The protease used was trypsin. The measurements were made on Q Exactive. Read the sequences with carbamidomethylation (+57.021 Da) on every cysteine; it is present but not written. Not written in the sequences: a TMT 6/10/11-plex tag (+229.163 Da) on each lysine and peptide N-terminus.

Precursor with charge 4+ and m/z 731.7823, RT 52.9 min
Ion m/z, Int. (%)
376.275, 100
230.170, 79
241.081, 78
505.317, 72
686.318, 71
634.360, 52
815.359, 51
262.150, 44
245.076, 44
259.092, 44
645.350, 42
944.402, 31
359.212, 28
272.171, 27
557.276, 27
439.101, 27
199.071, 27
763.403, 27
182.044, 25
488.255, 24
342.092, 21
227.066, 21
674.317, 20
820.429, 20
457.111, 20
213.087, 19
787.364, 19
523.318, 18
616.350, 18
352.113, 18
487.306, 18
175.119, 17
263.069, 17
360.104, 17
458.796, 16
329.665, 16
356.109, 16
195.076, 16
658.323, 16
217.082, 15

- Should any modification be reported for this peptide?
  Yep: phosphorylation on S3.

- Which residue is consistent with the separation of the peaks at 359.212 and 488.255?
  The residue mass of glutamate (E) is 129.043, which matches the gap of 129.043.

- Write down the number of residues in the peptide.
  The peptide has 19 residues.

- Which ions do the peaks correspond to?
  y1 (376.275), y2 (505.317), y3 (634.360), y4 (763.403), b1 (359.212), b2 (488.255), y2-H2O (487.306), y3-H2O (616.350), b3-H3PO4 (557.276), b4-H3PO4 (686.318), b5-H3PO4 (815.359), b6-H3PO4 (944.402), int ED-CO (217.082), int ED-H2O (227.066), int EE-H2O (241.081), int ED (245.076), int EE (259.092), int DED-H2O (342.092), int DED (360.104), tag ion (230.170)

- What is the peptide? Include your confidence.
  EES[+79.9663]EEEEDEDDEEEEEEEK
Match confidence: 99%

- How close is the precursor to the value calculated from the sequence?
  Theory gives m/z 731.7840; the error is then -2.3 ppm.

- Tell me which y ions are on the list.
  y1, y2, y3 and y4.